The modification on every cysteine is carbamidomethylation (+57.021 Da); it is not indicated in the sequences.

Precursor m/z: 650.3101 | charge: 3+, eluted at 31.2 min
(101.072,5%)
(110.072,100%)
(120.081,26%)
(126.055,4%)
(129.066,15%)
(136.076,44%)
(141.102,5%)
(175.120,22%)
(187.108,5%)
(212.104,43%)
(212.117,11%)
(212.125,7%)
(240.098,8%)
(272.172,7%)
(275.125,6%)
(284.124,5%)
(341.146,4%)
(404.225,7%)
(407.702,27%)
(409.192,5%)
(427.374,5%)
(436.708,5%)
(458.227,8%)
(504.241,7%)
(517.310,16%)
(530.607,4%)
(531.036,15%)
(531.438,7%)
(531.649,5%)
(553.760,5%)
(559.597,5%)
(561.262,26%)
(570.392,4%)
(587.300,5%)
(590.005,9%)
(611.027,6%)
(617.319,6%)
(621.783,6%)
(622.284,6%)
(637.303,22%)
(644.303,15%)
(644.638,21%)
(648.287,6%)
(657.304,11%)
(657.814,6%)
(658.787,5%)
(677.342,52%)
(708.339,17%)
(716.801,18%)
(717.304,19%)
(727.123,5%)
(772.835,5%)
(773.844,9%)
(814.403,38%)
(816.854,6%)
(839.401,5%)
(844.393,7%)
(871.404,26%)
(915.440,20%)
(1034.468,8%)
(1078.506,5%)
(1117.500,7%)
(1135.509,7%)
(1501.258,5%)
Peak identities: 175.120 = y1 +R | 404.225 = y4 +AAS | 517.310 = y5 +L | 677.342 = y6 +C | 814.403 = y7 +H | 407.702 = y7++ | 915.440 = y8 +T | 458.227 = y8++ | 1078.506 = y9 +Y | 409.192 = b3 +RHD | 637.303 = b5 +ID | 708.339 = b6 +A | 871.404 = b7 +Y | 1034.468 = b8 +Y | 1135.509 = b9 +T | 716.801 = b11++ +HC | 844.393 = b14++ +LAA | 648.287 = y11-NH3++ | 1117.500 = b9-H2O | 644.303 = precursor-H2O+++ | 644.638 = precursor-NH3+++ | 110.072 = Imm-H | 136.076 = Imm-Y | 717.304 = b11++ isotope
Match: RHDIDAYYTHCLAASR (99%)
Chemical formula: C83H125N27O26S
Organism: Homo sapiens
Order not shown by the fragments: R1-D3, I4-D5

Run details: Source species: Homo sapiens. Experimental condition: strain: U2OS; material: cells; method: Q Exactive HF; fraction: F4. Protein cleavage by trypsin. Peptides were fragmented with HCD.